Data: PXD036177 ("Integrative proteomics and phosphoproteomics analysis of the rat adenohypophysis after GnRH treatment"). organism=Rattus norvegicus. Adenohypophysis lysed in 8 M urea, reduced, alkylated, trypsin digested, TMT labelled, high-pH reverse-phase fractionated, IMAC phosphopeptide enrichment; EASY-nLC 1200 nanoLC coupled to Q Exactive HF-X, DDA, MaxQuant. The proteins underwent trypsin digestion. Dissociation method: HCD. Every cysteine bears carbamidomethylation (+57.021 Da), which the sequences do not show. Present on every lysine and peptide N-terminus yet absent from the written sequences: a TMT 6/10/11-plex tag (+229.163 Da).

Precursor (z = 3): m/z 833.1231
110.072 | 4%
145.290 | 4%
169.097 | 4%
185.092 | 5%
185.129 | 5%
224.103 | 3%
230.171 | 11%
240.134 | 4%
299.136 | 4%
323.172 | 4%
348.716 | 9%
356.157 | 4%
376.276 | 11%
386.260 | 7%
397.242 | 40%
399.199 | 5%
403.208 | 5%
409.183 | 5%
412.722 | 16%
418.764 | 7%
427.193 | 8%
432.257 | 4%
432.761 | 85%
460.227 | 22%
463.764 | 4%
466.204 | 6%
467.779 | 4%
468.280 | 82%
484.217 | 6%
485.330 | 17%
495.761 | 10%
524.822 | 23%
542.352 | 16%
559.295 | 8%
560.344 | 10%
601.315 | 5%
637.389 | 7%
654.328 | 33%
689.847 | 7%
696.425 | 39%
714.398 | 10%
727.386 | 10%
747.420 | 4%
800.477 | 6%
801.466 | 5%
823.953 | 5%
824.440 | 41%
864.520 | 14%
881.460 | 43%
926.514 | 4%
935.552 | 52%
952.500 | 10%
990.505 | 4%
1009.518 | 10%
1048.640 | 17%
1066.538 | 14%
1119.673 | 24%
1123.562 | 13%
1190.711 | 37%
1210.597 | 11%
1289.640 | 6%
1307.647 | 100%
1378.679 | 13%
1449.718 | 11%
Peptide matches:
* GVVGPGPAAIAAPSGGGAGPPAVGGGGGR [0.99]
Mass error: +3.0 ppm; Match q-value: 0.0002; Protein: Oxysterol-binding protein (Osbp, D4A9D8); Residues: 8-36; Neutral mass: 2496.347 Da
Fragment annotation:
110.072 | 4% (n/a)
145.290 | 4% (n/a)
169.097 | 4% (int. PA)
185.092 | 5% (int. PS)
185.129 | 5% (int. AI)
224.103 | 3% (n/a)
230.171 | 11% (whole tag)
240.134 | 4% (int. PAA)
299.136 | 4% (int. PSGG)
323.172 | 4% (int. PGPA)
348.716 | 9% (n/a)
356.157 | 4% (int. PSGGG)
376.276 | 11% (n/a)
386.260 | 7% (b2)
397.242 | 40% (n/a)
399.199 | 5% (n/a)
403.208 | 5% (y5)
409.183 | 5% (n/a)
412.722 | 16% (y10++)
418.764 | 7% (n/a)
427.193 | 8% (int. PSGGGA)
432.257 | 4% (n/a)
432.761 | 85% (n/a)
460.227 | 22% (y6)
463.764 | 4% (n/a)
466.204 | 6% (n/a)
467.779 | 4% (n/a)
468.280 | 82% (n/a)
484.217 | 6% (n/a)
485.330 | 17% (b3)
495.761 | 10% (n/a)
524.822 | 23% (n/a)
542.352 | 16% (b4)
559.295 | 8% (y7)
560.344 | 10% (n/a)
601.315 | 5% (n/a)
637.389 | 7% (n/a)
654.328 | 33% (y17++)
689.847 | 7% (y18++)
696.425 | 39% (b6)
714.398 | 10% (n/a)
727.386 | 10% (y9)
747.420 | 4% (n/a)
800.477 | 6% (n/a)
801.466 | 5% (n/a)
823.953 | 5% (n/a)
824.440 | 41% (y10)
864.520 | 14% (b8)
881.460 | 43% (y11)
926.514 | 4% (n/a)
935.552 | 52% (b9)
952.500 | 10% (y12)
990.505 | 4% (n/a)
1009.518 | 10% (y13)
1048.640 | 17% (b10)
1066.538 | 14% (y14)
1119.673 | 24% (b11)
1123.562 | 13% (y15)
1190.711 | 37% (b12)
1210.597 | 11% (y16)
1289.640 | 6% (y17-H2O)
1307.647 | 100% (y17)
1378.679 | 13% (y18)
1449.718 | 11% (y19)